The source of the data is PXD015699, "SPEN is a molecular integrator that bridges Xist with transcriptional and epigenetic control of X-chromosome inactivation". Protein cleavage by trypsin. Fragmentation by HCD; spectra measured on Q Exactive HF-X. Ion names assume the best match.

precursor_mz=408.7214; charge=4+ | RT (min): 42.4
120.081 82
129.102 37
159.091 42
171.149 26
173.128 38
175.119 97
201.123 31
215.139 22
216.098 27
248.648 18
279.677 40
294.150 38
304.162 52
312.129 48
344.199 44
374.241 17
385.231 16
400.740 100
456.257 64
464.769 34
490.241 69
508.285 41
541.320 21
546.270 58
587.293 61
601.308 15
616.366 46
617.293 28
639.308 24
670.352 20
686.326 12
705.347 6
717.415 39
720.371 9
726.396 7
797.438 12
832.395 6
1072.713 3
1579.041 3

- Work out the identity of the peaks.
  m/z 175.119: y1 +R
m/z 279.677: y5^2
m/z 344.199: y6^2 +E
m/z 400.740: y7^2 +L
m/z 464.769: y8^2 +Q
m/z 508.285: y9^2 +S
m/z 546.270: b4
m/z 832.395: b7 +ASQ
m/z 385.231: y3-NH3
m/z 541.320: y5-NH3
m/z 456.257: y8-NH3^2
m/z 686.326: b6-H2O
m/z 720.371: b13-H2O^2
m/z 216.098: SQ internal

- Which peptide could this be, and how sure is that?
  M(ox)RLEASQLEGVARR
Conf.: 99%

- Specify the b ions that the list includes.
  b4 and b7.

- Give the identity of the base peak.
  For m/z 400.740, the assignment is y7^2: the last 7 residues (LEGVARR), charge 2+.

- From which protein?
  Msx2-interacting protein (Spen, Q62504), residues 3533 to 3546.